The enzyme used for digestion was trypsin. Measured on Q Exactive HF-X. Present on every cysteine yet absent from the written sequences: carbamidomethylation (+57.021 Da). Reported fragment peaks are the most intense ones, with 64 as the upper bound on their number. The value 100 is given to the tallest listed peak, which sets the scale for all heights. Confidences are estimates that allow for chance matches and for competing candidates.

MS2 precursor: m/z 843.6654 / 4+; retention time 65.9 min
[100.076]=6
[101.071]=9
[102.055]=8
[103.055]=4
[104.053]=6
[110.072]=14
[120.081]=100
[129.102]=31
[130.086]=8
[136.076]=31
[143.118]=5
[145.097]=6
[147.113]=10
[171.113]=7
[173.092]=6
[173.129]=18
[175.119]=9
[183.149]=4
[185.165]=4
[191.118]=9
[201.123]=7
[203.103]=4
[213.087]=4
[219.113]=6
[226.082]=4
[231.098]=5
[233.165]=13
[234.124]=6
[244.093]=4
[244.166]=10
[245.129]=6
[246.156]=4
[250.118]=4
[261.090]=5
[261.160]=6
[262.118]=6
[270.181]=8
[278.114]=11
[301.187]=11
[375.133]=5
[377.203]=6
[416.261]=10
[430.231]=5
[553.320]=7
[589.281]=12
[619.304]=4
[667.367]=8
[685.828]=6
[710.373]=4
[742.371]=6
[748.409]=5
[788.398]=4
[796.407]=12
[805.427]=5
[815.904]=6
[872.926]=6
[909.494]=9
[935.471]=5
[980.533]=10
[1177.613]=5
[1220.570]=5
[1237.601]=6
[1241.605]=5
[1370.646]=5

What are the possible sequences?
FPLYNLGFGNNLNYNFLENM[+15.9949]ALENHGLAR
Assignment confidence: 99%

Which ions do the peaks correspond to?
102.055 [imm(E)], 104.053 [imm(M)], 110.072 [imm(H)], 120.081 [imm(F)], 136.076 [imm(Y)], 143.118 [LG-28 internal], 171.113 [LG internal], 175.119 [y(1)], 226.082 [EN-18 internal], 233.165 [FL-28 internal], 234.124 [NF-28 internal], 244.093 [EN internal], 245.129 [b(2)], 246.156 [y(2)], 250.118 [YN-28 internal], 261.160 [FL internal], 262.118 [NF internal], 278.114 [YN internal], 416.261 [y(4)], 553.320 [y(5)], 667.367 [y(6)], 685.828 [y(12)(2+)], 710.373 [y(13)-64(2+)], 742.371 [y(13)(2+)], 748.409 [b(6)], 788.398 [b(7)-17], 796.407 [y(7)], 805.427 [b(7)], 815.904 [y(14)(2+)], 872.926 [y(15)(2+)], 909.494 [y(8)], 935.471 [b(8)-17], 980.533 [y(9)], 1177.613 [y(11)-64], 1220.570 [b(11)-17], 1237.601 [b(11)], 1241.605 [y(11)], 1370.646 [y(12)]